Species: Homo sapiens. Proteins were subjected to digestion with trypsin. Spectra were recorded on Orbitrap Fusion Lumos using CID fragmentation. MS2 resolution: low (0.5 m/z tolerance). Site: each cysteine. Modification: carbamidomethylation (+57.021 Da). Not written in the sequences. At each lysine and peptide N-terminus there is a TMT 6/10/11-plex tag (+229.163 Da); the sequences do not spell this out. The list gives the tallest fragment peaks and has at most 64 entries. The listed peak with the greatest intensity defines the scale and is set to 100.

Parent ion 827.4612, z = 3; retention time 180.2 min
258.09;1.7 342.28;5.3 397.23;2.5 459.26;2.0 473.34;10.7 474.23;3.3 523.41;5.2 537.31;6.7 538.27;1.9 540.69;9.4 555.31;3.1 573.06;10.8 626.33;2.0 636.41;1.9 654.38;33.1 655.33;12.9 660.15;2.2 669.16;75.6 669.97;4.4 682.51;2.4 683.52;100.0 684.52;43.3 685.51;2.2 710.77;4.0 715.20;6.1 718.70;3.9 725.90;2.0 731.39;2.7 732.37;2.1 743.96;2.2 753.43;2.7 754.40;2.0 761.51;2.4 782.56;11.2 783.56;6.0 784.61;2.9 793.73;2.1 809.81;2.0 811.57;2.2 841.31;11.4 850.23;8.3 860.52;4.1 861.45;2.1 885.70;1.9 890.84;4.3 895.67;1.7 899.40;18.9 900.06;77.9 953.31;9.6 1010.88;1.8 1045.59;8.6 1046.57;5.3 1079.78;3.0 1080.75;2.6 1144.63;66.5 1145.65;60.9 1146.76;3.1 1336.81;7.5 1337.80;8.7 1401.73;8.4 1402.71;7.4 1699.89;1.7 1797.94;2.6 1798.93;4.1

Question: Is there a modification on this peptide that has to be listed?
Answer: No, nothing to report.

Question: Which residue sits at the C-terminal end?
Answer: K = lysine.

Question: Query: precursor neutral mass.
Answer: In daltons, 2479.362, from (m/z − 1.00728) × 3.

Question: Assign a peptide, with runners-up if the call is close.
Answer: {"ICEVEGQVPCPSLVPLPK": "firm"}

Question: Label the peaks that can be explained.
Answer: 683.52 = y4+; 669.16 = y10++; 1144.63 = b8+; 1145.65 = b8+ M+1; 684.52 = y4+ M+1; 899.40 = b14++ or b6-H2O+; 841.31 = b13-H2O++ or b13-NH3++; 782.56 = y5+; 573.06 = b8++; 473.34 = y2+; 540.69 = y8++; 1045.59 = b7+; 1401.73 = b10+; 850.23 = b13++; 1336.81 = y10+; 1402.71 = b10+ M+1; 783.56 = y5+ M+1; 342.28 = y4++; 1046.57 = b7+ M+1; 860.52 = b5+; 718.70 = y11++; 474.23 = y2+ M+1; 1079.78 = y8+; 731.39 = b4+; 1797.94 = b14+; 861.45 = b5+ M+1; 895.67 = y6+

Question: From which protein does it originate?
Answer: Small ribosomal subunit protein mS25 (MRPS25, P82663), residues 140 to 157.

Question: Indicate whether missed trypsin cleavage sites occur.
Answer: No, none.

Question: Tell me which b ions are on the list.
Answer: b4, b5, b7, b8, b10, b13 and b14.